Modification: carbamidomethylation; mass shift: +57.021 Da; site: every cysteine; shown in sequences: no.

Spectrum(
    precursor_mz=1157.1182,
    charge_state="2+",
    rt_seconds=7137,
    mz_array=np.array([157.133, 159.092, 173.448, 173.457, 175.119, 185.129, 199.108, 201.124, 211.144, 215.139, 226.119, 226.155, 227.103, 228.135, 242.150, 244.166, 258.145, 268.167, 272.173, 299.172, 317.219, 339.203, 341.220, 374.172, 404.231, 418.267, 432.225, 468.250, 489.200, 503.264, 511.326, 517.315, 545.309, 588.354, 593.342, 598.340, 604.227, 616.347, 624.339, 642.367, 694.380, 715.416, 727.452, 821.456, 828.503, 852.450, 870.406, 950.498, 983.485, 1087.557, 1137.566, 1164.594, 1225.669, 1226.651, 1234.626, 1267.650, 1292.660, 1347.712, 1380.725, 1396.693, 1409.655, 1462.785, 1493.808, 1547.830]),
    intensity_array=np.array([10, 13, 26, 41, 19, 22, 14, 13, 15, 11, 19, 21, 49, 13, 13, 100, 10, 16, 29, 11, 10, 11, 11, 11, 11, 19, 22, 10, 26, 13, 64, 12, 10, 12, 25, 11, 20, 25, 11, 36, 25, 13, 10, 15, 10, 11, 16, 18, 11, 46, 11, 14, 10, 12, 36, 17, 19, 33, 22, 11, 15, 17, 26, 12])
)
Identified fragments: -
Sequence: no confident match
Neutral mass: 2312.222 Da

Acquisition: Species: Fusobacterium nucleatum subsp. nucleatum ATCC 23726. The digest was prepared with trypsin. Instrument: Orbitrap Fusion; fragmentation: HCD.